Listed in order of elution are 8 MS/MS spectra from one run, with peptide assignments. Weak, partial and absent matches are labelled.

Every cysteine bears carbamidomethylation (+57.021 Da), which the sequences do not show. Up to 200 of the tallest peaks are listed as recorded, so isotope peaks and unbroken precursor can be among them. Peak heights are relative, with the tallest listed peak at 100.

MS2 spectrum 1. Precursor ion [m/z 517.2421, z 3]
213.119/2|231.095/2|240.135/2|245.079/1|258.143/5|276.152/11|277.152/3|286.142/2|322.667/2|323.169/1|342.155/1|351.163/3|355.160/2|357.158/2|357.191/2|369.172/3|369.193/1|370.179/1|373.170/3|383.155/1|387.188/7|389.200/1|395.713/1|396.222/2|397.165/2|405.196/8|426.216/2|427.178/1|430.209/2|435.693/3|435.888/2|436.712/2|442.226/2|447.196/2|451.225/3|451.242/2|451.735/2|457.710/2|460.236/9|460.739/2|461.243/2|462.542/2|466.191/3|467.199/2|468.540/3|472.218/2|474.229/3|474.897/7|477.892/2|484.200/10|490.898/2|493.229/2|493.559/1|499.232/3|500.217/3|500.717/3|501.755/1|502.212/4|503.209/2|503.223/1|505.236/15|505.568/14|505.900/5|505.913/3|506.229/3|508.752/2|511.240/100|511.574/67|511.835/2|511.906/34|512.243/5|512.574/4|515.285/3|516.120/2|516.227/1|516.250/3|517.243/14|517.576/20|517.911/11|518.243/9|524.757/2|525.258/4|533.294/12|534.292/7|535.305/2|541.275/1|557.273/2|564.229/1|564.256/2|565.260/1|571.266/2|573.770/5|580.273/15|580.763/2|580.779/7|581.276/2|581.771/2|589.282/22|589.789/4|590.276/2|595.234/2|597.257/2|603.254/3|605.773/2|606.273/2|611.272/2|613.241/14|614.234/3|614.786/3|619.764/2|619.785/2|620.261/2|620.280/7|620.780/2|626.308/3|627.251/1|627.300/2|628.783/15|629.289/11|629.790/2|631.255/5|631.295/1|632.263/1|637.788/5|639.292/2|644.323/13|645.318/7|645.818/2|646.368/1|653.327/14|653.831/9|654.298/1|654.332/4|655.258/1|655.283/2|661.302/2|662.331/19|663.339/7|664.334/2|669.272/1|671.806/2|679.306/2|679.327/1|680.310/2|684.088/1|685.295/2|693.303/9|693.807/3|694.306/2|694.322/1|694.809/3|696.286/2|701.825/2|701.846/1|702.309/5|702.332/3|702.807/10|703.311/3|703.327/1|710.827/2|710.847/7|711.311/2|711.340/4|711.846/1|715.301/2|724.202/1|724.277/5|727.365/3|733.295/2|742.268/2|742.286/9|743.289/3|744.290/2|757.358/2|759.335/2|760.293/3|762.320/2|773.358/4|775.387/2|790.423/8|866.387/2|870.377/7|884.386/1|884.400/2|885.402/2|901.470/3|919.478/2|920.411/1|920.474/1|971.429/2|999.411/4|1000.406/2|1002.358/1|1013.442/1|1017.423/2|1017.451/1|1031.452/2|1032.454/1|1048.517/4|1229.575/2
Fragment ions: 258.143 -> y2-H2O, 276.152 -> y2, 277.152 -> y2 iso1, 322.667 -> y5-H2O^2+, 323.169 -> y5-H2O^2+ iso1, 387.188 -> y3-H2O, 395.713 -> y6^2+, 405.196 -> y3, 451.225 -> y7-H2O^2+, 460.236 -> y7^2+, 460.739 -> y7^2+ iso1, 515.285 -> y4-H2O, 516.227 -> EEKE internal, 524.757 -> y8^2+, 525.258 -> y8^2+ iso1, 533.294 -> y4, 534.292 -> y4 iso1, 581.771 -> y9^2+, 637.788 -> y10-NH3^2+, 644.323 -> y5-H2O, 645.318 -> y5-NH3, 662.331 -> y5, 663.339 -> y5 iso1, 701.825 -> y11-NH3^2+, 702.332 -> y11-NH3^2+ iso1, 790.423 -> y6, 901.470 -> y7-H2O, 919.478 -> y7, 920.474 -> y7 iso1, 1048.517 -> y8
Candidate sequences:
#1 EQENEEKEKEEK as its M+1 isotope (confidence 0.95)

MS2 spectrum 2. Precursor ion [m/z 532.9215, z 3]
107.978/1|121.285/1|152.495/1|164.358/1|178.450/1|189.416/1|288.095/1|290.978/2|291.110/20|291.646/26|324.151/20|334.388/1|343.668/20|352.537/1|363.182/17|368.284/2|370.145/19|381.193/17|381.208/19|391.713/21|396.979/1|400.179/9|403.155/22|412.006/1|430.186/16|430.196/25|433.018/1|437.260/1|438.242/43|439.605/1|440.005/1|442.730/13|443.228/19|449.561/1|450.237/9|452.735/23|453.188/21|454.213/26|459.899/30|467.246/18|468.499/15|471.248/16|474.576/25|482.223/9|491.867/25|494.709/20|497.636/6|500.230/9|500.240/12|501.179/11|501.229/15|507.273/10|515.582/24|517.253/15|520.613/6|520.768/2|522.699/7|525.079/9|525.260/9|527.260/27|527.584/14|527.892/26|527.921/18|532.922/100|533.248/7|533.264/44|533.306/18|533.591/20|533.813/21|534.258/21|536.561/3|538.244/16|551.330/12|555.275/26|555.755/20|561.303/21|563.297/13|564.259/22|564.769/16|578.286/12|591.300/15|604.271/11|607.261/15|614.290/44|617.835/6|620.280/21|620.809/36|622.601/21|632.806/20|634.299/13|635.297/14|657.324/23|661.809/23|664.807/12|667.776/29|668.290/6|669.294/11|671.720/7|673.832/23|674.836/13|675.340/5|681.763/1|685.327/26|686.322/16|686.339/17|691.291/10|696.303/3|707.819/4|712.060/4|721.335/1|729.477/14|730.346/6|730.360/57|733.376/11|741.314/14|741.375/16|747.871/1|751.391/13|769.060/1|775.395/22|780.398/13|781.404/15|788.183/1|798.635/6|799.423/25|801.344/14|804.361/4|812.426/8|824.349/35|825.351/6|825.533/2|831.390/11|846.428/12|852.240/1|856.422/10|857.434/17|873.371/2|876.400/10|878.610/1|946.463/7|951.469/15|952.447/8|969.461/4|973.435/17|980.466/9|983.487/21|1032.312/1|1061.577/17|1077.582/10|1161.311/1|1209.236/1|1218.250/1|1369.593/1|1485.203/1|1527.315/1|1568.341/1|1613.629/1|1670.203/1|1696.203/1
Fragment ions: 363.182 -> b4, 400.179 -> b8^2+, 482.223 -> b5-H2O, 500.240 -> b5, 527.260 -> y5, 555.275 -> b12-H2O^2+, 555.755 -> b12-NH3^2+, 614.290 -> y6, 620.809 -> b13^2+, 657.324 -> a7, 668.290 -> b7-NH3, 685.327 -> b7, 730.360 -> y15^2+, 780.398 -> y8-H2O, 781.404 -> y8-NH3, 951.469 -> y10-H2O, 952.447 -> y10-NH3, 983.487 -> b10
Candidate sequences:
#1 HPGAHQGNLASGLHSN (confidence 0.99)

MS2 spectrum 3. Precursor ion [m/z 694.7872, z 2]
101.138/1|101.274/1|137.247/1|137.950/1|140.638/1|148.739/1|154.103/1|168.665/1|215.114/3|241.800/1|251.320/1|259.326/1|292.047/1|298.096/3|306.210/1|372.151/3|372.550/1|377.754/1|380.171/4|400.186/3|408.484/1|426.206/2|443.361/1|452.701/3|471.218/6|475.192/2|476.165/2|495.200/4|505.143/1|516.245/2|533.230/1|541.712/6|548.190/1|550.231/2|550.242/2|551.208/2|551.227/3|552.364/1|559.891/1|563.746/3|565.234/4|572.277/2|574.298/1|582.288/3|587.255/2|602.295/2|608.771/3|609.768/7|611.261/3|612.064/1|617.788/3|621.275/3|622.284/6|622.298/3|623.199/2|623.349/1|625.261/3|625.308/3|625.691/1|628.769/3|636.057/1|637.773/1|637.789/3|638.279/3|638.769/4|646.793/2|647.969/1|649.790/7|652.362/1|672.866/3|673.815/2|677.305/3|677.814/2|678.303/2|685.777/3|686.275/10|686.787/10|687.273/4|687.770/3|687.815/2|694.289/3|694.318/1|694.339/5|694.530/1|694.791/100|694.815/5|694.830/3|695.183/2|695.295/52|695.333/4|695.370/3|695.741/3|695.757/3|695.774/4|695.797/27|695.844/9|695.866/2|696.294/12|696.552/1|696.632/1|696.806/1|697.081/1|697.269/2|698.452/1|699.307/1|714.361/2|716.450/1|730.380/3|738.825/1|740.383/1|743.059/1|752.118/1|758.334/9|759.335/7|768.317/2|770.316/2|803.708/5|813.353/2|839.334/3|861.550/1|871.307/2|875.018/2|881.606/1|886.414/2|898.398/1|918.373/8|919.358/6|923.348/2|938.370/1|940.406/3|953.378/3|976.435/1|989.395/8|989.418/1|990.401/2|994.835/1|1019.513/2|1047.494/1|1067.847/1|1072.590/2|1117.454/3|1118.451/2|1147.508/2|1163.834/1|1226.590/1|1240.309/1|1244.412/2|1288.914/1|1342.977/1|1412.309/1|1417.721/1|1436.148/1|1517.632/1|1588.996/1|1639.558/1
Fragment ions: 215.114 -> y2-NH3, 400.186 -> b4, 471.218 -> b5, 495.200 -> y9^2+, 550.231 -> y10-H2O^2+, 550.242 -> y5, 608.771 -> y11^2+, 621.275 -> y6, 628.769 -> y12-NH3^2+, 685.777 -> p-H2O^2+, 686.275 -> p-NH3^2+, 694.791 -> p^2+, 758.334 -> y7, 759.335 -> y7 iso1, 768.317 -> b7, 839.334 -> b8, 918.373 -> y8, 923.348 -> b9-NH3, 940.406 -> b9, 989.395 -> y9, 990.401 -> y9 iso1, 1117.454 -> y10, 1118.451 -> y10 iso1
Candidate sequences:
#1 DGVQACHATGCGR (confidence 0.99)

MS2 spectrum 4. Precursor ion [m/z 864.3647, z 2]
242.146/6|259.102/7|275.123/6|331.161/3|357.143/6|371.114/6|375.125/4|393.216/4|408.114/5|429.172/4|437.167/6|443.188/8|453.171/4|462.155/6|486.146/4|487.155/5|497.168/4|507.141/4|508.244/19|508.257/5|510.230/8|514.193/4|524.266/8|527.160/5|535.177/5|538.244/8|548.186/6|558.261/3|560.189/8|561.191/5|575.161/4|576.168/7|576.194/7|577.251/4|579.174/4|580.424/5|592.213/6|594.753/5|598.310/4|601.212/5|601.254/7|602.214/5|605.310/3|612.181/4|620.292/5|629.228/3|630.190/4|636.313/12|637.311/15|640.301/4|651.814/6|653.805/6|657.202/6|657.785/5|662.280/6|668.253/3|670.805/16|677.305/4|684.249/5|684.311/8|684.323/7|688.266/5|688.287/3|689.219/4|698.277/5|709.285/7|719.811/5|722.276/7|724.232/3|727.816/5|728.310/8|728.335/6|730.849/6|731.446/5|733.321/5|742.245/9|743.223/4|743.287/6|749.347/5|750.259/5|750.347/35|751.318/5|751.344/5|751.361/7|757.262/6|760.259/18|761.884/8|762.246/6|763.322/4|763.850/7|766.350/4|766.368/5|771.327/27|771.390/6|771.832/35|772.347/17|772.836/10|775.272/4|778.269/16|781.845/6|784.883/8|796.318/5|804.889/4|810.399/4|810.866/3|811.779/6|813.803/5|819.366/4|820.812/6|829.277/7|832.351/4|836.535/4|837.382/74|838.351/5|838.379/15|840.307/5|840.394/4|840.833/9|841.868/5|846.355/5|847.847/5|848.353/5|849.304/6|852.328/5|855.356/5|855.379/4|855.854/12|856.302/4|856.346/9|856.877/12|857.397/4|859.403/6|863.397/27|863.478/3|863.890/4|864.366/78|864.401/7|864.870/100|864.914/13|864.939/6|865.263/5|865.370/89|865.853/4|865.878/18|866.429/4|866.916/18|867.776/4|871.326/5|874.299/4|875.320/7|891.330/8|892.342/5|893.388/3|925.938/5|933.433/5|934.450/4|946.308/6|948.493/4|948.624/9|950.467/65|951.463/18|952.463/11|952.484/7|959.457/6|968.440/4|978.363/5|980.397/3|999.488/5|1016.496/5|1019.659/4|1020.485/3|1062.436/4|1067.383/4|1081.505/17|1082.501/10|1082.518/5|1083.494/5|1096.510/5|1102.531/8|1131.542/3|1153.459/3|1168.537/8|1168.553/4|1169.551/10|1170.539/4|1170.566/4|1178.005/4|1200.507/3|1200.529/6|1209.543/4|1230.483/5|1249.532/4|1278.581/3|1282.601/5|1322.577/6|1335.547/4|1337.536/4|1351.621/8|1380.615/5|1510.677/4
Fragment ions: 259.102 -> GNS internal, 371.114 -> b4-H2O, 393.216 -> y3, 429.172 -> NQDA internal, 508.257 -> y4, 560.189 -> b6, 561.191 -> b6 iso1, 630.190 -> b7-NH3, 636.313 -> y5, 727.816 -> y13^2+, 733.321 -> y6-NH3, 750.347 -> y6, 751.344 -> y6 iso1, 760.259 -> b8-H2O, 771.327 -> y14^2+, 771.832 -> y14^2+ iso1, 778.269 -> b8, 819.366 -> y7-H2O, 837.382 -> y7, 838.379 -> y7 iso1, 855.356 -> p-H2O^2+, 855.854 -> p-NH3^2+, 864.366 -> p^2+, 864.870 -> p^2+ iso1, 891.330 -> b9, 892.342 -> b9 iso1, 933.433 -> y8-NH3, 950.467 -> y8, 951.463 -> y8 iso1, 952.463 -> y8 iso2, 978.363 -> b10, 1081.505 -> y9, 1082.501 -> y9 iso1, 1168.537 -> y10, 1282.601 -> y11, 1322.577 -> y12-NH3
Candidate sequences:
#1 ADSN[Deamidated]GNSMLSNQDAFR (confidence 0.90)
#2 ADSNGN[Deamidated]SMLSNQDAFR (confidence 0.05)
The peaks do not settle the modification site.

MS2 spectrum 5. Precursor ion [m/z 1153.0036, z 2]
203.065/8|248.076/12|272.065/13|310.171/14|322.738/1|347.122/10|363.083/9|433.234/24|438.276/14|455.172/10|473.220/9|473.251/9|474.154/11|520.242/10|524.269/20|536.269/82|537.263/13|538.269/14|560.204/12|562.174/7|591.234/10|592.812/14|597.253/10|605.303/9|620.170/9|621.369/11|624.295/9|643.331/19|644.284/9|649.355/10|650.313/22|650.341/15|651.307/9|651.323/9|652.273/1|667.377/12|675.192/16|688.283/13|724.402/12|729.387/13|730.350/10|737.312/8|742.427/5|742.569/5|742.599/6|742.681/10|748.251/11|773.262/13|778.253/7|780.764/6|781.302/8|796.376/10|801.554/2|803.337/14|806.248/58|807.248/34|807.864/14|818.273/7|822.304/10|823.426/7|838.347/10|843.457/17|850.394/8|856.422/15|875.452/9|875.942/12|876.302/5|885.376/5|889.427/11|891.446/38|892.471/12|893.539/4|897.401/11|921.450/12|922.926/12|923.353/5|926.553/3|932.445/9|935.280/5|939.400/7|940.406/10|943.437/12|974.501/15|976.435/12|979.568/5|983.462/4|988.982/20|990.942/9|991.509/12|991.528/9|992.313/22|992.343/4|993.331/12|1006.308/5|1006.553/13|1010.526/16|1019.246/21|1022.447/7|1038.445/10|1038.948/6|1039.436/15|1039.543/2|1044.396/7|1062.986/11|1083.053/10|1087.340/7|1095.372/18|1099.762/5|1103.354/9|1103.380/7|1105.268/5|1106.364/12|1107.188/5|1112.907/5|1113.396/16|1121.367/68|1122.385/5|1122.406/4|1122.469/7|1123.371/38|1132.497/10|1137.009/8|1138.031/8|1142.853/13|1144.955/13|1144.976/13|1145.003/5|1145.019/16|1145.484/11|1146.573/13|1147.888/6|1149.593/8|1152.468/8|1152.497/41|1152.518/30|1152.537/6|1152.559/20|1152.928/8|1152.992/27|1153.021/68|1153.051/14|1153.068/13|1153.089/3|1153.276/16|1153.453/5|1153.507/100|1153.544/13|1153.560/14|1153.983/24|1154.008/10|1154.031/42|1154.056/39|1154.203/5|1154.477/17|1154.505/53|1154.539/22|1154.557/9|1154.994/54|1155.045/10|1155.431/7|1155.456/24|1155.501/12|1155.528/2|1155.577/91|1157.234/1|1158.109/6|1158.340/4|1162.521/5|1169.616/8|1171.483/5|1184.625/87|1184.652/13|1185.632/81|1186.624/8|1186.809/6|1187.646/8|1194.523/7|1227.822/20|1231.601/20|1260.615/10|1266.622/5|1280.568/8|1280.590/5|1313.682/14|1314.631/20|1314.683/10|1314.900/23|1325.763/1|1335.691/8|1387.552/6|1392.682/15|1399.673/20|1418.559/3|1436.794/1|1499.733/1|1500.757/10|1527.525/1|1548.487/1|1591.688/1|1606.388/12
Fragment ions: 310.171 -> y2, 536.269 -> y4, 592.812 -> y10^2+, 650.313 -> y5, 778.253 -> a7, 806.248 -> b7, 807.248 -> b7 iso1, 891.446 -> y7, 992.313 -> b8, 1022.447 -> y17-NH3^2+, 1103.354 -> b9-H2O, 1121.367 -> b9, 1152.992 -> p^2+, 1184.625 -> y10, 1185.632 -> y10 iso1, 1313.682 -> y11, 1314.683 -> y11 iso1, 1499.733 -> y12
Candidate sequences:
#1 DEEMDGEWEPPVIQNPEYK (confidence 0.80)

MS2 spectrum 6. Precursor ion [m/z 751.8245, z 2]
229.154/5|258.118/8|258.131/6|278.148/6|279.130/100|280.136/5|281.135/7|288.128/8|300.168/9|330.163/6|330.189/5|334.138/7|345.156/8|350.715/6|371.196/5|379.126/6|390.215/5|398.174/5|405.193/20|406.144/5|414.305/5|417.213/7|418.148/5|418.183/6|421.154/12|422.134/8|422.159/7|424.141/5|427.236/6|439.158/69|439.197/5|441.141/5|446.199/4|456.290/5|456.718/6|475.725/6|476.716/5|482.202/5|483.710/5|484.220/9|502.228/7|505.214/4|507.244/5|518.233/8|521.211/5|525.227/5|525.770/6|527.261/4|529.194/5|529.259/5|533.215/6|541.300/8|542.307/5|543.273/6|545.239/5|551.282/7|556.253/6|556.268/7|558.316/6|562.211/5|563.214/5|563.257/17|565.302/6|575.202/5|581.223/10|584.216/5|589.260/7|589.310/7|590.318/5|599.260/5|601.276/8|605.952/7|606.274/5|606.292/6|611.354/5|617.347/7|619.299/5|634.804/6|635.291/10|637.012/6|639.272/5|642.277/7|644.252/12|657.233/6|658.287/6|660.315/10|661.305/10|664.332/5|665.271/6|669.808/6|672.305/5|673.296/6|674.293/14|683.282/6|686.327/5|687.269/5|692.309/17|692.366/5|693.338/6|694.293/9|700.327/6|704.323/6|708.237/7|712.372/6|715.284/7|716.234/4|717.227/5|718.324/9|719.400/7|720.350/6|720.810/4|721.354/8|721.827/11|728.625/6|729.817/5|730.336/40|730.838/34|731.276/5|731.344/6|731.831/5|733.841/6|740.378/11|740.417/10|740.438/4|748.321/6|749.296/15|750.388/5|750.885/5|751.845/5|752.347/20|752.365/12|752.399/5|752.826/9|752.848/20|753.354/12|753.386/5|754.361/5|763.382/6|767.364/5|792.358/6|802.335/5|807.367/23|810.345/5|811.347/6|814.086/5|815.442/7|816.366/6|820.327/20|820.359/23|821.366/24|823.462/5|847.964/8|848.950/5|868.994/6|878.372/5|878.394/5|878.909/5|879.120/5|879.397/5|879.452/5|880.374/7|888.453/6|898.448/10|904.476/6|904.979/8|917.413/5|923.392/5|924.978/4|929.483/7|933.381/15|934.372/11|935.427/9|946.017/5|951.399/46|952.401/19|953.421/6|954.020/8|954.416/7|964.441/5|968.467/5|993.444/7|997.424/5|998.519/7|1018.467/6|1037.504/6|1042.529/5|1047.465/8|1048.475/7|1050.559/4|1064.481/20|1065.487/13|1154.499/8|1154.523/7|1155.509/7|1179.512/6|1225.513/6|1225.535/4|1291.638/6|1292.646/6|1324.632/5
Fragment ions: 258.118 -> b2, 279.130 -> y2, 280.136 -> y2 iso1, 405.193 -> b3, 421.154 -> y3-H2O, 422.159 -> y3-H2O iso1, 439.158 -> y3, 502.228 -> EQMI internal, 533.215 -> QMIC internal, 545.239 -> b5-H2O, 563.257 -> b5, 674.293 -> b6-H2O, 683.282 -> y5, 692.309 -> b6, 792.358 -> a7, 802.335 -> b7-H2O, 811.347 -> y6, 820.359 -> b7, 821.366 -> b7 iso1, 933.381 -> b8-H2O, 934.372 -> b8-NH3, 951.399 -> b8, 952.401 -> b8 iso1, 1047.465 -> b9-NH3, 1048.475 -> b9-NH3 iso1, 1064.481 -> b9, 1065.487 -> b9 iso1
Candidate sequences:
#1 AWFASEQMICPY (confidence 0.99)

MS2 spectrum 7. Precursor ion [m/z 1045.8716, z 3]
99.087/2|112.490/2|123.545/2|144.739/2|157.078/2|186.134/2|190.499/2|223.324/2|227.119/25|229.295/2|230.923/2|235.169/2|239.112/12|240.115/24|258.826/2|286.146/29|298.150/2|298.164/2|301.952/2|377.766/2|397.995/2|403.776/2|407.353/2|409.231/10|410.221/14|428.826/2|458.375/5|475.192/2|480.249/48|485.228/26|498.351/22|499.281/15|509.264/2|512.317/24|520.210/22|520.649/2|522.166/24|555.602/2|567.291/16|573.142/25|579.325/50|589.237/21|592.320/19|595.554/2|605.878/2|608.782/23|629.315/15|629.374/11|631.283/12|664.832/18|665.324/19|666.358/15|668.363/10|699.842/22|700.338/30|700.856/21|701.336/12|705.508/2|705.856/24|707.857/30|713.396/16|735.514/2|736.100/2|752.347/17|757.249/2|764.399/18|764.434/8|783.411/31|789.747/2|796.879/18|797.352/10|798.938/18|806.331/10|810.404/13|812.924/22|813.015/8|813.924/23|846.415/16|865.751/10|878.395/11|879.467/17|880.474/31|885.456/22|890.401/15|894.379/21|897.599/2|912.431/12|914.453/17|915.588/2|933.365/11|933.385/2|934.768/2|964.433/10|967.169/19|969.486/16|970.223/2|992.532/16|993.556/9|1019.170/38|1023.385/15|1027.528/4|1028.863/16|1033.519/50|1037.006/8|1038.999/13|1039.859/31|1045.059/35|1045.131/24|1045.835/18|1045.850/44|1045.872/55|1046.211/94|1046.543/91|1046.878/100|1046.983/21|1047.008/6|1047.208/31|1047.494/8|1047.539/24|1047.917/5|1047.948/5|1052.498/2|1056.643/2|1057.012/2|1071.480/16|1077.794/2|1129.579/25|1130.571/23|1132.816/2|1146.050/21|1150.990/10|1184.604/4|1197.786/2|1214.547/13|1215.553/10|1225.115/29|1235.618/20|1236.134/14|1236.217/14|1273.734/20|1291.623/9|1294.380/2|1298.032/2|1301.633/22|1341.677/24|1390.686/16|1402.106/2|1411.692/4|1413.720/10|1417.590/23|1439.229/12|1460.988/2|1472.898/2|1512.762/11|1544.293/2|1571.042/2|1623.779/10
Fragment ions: nothing assigned
Candidate sequences: not identified

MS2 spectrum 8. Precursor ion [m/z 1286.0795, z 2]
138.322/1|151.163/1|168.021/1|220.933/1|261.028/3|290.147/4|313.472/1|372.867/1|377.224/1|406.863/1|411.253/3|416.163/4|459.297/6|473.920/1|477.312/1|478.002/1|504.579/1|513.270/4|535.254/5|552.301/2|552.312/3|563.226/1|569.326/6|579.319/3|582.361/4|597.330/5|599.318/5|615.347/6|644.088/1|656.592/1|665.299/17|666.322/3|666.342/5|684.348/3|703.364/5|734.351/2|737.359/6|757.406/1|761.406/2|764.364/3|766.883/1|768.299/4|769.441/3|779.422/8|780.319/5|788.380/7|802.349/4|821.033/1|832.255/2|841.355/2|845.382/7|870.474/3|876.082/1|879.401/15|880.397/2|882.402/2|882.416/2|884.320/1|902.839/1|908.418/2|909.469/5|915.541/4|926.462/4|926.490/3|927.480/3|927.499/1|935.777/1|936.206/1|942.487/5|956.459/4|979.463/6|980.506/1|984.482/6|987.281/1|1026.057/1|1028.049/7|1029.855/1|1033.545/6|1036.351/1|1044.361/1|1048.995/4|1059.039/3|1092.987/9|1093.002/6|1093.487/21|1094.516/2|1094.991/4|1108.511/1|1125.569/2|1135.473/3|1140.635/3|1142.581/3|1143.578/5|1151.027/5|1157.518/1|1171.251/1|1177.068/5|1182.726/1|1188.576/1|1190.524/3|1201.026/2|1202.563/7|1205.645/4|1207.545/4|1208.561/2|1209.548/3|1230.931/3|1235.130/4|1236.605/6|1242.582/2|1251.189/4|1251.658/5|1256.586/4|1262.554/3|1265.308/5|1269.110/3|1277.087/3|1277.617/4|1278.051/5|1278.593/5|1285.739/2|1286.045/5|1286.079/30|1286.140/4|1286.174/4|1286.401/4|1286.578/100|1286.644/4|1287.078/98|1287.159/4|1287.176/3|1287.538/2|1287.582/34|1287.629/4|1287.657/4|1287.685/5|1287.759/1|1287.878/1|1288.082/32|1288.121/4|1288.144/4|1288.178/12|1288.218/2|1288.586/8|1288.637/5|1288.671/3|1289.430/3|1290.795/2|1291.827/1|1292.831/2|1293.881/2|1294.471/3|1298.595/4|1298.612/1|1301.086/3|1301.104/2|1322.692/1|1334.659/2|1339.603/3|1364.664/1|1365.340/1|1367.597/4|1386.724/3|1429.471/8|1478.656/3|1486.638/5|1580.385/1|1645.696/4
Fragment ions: 569.326 -> a6, 579.319 -> b6-H2O, 597.330 -> b6, 665.299 -> y6, 666.342 -> b7-H2O, 684.348 -> b7, 764.364 -> y7, 779.422 -> b8-H2O, 879.401 -> y8, 880.397 -> y8 iso1, 926.490 -> b9, 927.499 -> b9 iso1, 1092.987 -> y19^2+, 1093.487 -> y10, 1190.524 -> y11-NH3, 1207.545 -> y11, 1277.087 -> p-H2O^2+, 1286.079 -> p^2+, 1478.656 -> b13, 1645.696 -> y14
Candidate sequences:
#1 ASDLPLSIECFMNDVDVSGTMNR (confidence 0.90)

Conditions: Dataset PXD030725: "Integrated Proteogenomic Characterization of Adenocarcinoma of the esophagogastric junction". This sample is of Homo sapiens origin. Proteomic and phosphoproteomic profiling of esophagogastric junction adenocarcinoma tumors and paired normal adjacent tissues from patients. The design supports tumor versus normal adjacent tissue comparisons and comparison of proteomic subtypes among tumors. Experimental condition: material: esophagogastric junction tissue. The peptides result from digestion with trypsin. Instrument: autoflex.